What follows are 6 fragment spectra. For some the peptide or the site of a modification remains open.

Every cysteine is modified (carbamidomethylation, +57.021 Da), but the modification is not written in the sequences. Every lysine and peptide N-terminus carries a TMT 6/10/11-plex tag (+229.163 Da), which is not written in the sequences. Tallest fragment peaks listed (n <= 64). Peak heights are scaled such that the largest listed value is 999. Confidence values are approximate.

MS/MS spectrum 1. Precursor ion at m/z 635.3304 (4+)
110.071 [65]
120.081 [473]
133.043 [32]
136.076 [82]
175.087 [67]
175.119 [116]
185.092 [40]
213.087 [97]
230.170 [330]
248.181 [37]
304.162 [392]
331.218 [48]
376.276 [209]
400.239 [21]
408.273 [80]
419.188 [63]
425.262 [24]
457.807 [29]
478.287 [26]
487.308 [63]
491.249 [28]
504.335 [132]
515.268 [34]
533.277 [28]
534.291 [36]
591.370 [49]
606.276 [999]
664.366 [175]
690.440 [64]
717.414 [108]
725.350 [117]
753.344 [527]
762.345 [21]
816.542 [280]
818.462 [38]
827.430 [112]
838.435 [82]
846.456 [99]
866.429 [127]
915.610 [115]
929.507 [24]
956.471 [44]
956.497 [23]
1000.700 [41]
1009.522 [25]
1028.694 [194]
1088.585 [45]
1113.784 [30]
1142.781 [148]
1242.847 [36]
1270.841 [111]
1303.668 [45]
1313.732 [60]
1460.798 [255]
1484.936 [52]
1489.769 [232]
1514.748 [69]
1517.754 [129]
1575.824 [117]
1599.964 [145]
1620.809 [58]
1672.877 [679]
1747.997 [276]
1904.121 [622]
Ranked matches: {"TCDFLPDFKEYCQK": "99%"}
Precursor error: +0.9 ppm
Backbone bonds with an ion: 13 of 13
Source protein: Serpin B8 (SERPINB8, P50452)
Neutral mass: 2537.292 Da
Order taken from the database: none
Interpreted peaks:
y1: 376.28
y2: 504.34
y3: 664.37
y4: 827.43
y5: 956.47
y6: 1313.73
y7: 1460.80
y8: 1575.82
y9: 1672.88
b1: 331.22
b2: 491.25
b3: 606.28
b4: 753.34
b5: 866.43
y2-NH3: 487.31
a4: 725.35
a5: 838.44
internal PD-CO: 185.09
internal PD: 213.09
internal PDFK: 717.41
internal PDFKE: 846.46
internal PDFKEY: 1009.52
imm(F): 120.08
imm(C(cam)): 133.04
imm(Y): 136.08
cleaved tag: 230.17

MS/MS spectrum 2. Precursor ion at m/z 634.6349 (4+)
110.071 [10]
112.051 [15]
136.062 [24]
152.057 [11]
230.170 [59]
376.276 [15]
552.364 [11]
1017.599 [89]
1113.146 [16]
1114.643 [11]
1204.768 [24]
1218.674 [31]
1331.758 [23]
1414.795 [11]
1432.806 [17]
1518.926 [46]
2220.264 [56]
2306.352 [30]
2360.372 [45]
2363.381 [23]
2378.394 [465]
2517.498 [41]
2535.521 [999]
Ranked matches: {"SVKEDSNLTLQEKK": "90%"}
Precursor error: +0.6 ppm
Backbone bonds with an ion: 5 of 13
Source protein: Ras GTPase-activating-like protein IQGAP1 (IQGAP1, P46940)
Neutral mass: 2534.510 Da
Order taken from the database: S1-D5, S6-N7, L10-K13
Interpreted peaks:
y1: 376.28
y5(2+): 552.36
y6: 1204.77
y9: 1518.93
b5: 1017.60
b7: 1218.67
b8: 1331.76
b9: 1432.81
b9-H2O: 1414.80
parent: 2535.52
cleaved tag: 230.17

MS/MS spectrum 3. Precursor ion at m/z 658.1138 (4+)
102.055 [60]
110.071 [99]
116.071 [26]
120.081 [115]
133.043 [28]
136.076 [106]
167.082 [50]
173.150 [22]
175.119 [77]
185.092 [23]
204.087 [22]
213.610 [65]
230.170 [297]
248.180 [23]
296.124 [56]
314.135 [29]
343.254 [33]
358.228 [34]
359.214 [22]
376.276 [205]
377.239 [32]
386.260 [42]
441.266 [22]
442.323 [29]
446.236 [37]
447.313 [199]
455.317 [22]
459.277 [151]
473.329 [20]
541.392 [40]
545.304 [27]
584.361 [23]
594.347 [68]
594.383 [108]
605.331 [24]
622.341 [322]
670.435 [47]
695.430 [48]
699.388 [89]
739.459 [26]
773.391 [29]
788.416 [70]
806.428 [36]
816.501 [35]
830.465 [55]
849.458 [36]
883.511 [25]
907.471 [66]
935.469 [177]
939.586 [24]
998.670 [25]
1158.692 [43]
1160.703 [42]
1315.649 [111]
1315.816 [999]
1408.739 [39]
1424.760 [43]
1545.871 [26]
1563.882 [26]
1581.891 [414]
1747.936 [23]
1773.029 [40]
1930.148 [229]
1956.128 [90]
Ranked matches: {"GATYPSEIPKEDSTTFAK": "99%"}
Precursor error: +0.2 ppm
Backbone bonds with an ion: 11 of 17
Source protein: LIM domain only protein 7 (LMO7, Q8WWI1)
Neutral mass: 2628.426 Da
Order taken from the database: G1-A2, P5-S6, P9-D12, S13-T14
Interpreted peaks:
y1: 376.28
y2: 447.31
y3: 594.38
y4: 695.43
y6: 883.51
y10: 1581.89
b2: 358.23
b3: 459.28
b4: 622.34
b6: 806.43
b7: 935.47
y10-H2O: 1563.88
b3-H2O: 441.27
b6-H2O: 788.42
a4: 594.35
a7: 907.47
internal PSE-H2O: 296.12
internal PSE: 314.14
internal PKE: 584.36
internal PKED: 699.39
imm(E): 102.06
imm(F): 120.08
imm(Y): 136.08
cleaved tag: 230.17

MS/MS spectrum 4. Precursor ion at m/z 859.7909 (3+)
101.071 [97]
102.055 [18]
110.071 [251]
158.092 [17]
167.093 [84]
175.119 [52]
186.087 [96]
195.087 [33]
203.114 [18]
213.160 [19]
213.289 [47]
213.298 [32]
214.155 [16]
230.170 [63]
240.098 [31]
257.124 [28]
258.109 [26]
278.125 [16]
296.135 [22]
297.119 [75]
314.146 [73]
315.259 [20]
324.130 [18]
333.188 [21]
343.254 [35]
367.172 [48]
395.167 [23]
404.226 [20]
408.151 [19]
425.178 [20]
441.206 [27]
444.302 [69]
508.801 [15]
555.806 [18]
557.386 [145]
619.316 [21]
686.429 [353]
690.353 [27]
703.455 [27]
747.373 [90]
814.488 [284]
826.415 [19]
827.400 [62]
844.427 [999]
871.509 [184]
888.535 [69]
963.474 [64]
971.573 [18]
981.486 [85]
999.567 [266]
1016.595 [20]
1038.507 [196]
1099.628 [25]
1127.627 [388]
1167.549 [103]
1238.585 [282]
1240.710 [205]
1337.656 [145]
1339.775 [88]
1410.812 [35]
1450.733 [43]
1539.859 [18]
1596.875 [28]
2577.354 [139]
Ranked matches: {"LTLEQGQQLVAEGHPGASQASAR": "99%"}
Precursor error: -0.0 ppm
Backbone bonds with an ion: 20 of 22
Source protein: Spectrin beta chain, non-erythrocytic 2 (SPTBN2, O15020)
Neutral mass: 2576.351 Da
Order taken from the database: S18-Q19, S21-A22
Interpreted peaks:
y1: 175.12
y3: 333.19
y4: 404.23
y6: 619.32
y7: 690.35
y8: 747.37
y9: 844.43
y10: 981.49
y11: 1038.51
y12: 1167.55
y13: 1238.59
y14: 1337.66
y15: 1450.73
b1: 343.25
b2: 444.30
b3: 557.39
b4: 686.43
b5: 814.49
b6: 871.51
b7: 999.57
b8: 1127.63
b9: 1240.71
b10: 1339.78
b11: 1410.81
b12: 1539.86
b13: 1596.88
y1-NH3: 158.09
y9-H2O: 826.42
y9-NH3: 827.40
y10-H2O: 963.47
a1: 315.26
a7: 971.57
a8: 1099.63
parent: 2577.35
internal GH-CO: 167.09
internal QG: 186.09
internal GH: 195.09
internal LV: 213.16
internal EQ-H2O: 240.10
internal QQ: 257.12
internal EQ: 258.11
internal QGQ: 314.15
internal EGH: 324.13
internal AEGH: 395.17
internal PGASQ: 441.21
imm(Q): 101.07
imm(E): 102.06
imm(H): 110.07
cleaved tag: 230.17

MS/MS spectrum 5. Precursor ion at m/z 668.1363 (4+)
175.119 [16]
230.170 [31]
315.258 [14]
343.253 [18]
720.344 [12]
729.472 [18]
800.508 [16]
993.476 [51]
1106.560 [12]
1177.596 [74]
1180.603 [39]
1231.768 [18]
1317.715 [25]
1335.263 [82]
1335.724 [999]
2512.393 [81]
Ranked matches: {"TTIKEISMQKEDDSK": "60%"}
Neutral mass: 2668.516 Da
Interpreted peaks:
b7: 1231.77
parent(2+): 1335.26
cleaved tag: 230.17

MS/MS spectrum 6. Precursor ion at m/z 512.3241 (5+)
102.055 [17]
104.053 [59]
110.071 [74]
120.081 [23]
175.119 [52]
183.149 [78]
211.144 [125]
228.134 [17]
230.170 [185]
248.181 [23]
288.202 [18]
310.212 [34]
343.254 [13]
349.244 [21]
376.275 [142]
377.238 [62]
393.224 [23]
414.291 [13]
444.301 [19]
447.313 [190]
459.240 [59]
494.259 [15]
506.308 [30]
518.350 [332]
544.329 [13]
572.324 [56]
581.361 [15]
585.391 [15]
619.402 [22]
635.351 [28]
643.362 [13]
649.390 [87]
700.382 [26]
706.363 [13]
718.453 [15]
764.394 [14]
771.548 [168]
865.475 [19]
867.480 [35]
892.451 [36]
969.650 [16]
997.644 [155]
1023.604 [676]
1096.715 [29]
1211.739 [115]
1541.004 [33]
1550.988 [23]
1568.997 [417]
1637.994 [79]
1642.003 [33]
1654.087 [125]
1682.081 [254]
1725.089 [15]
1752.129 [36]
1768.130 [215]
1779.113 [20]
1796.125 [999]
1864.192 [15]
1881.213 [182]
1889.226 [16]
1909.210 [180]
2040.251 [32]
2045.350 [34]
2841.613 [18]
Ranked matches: {"ALKPEVDKLNIMAAK": "99%"}
Precursor error: -0.3 ppm
Backbone bonds with an ion: 12 of 14
Source protein: Catenin alpha-1 (CTNNA1, P35221)
Neutral mass: 2556.584 Da
Order taken from the database: A1-L2, P4-E5
Interpreted peaks:
y1: 376.28
y2: 447.31
y3: 518.35
y4: 649.39
b2: 414.29
b3: 771.55
b5: 997.64
b6: 1096.72
b7: 1211.74
b8: 1569.00
b9: 1682.08
b10: 1796.13
b11: 1909.21
b12: 2040.25
b8-H2O: 1550.99
b10-NH3: 1779.11
a5: 969.65
a8: 1541.00
a9: 1654.09
a10: 1768.13
a11: 1881.21
internal LN: 228.13
internal KLN: 585.39
imm(E): 102.06
imm(M): 104.05
cleaved tag: 230.17

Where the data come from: organism=Homo sapiens. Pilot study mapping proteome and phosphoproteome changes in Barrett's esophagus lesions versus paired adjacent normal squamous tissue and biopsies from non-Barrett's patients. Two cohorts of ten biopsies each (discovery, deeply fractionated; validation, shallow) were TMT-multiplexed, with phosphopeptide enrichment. For digestion, trypsin was used. Acquired on Q Exactive HF-X. Peaks come from MaxQuant's processed lists, in which most multiply charged fragments are given as 1+.